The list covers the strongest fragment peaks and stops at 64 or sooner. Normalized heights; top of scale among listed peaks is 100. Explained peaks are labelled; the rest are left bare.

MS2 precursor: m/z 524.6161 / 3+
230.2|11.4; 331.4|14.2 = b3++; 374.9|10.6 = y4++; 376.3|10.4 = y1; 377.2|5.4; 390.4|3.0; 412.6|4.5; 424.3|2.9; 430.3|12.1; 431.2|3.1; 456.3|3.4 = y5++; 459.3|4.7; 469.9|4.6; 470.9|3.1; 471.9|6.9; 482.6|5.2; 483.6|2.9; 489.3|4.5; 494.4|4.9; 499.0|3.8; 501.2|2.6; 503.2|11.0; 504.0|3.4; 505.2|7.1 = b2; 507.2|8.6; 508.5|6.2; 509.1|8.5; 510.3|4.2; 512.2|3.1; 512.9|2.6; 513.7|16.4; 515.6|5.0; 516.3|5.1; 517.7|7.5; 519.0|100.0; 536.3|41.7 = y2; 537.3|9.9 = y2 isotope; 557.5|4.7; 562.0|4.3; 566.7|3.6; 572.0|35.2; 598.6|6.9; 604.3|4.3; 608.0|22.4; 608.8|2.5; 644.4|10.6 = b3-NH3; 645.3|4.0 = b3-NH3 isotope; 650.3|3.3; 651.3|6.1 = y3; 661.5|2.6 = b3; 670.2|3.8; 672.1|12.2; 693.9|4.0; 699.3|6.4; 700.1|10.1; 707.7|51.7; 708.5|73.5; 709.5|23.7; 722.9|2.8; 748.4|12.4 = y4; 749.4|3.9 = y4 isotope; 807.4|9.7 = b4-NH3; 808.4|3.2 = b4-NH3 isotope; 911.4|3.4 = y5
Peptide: [+229.1629]-FQRYPDC[+57.0215]K[+229.1629] 99%
Elemental formula: C65[13C]8H112N16[15N]2O18S | Theoretical neutral mass: 1570.8332 Da | Mass error: -4.3 ppm | Intensity explained: 22% | Cleavages seen: 6 of 7 | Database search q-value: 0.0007 | Taxon: Rattus norvegicus | Observed mass: 1570.826 Da | Order not shown by the fragments: F1-Q2

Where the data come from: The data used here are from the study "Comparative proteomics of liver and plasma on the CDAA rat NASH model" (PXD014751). Sample source (organism): Rattus norvegicus. Sample details: strain: Han Wistar (RjHan:WI); time: 12 weeks on diet; diet: CDAA and CSAA animals mixed in one TMT plex. Proteolysis: trypsin. Instrument: Orbitrap Fusion Lumos; fragmentation: CID. Fragment tolerance: 0.5 m/z.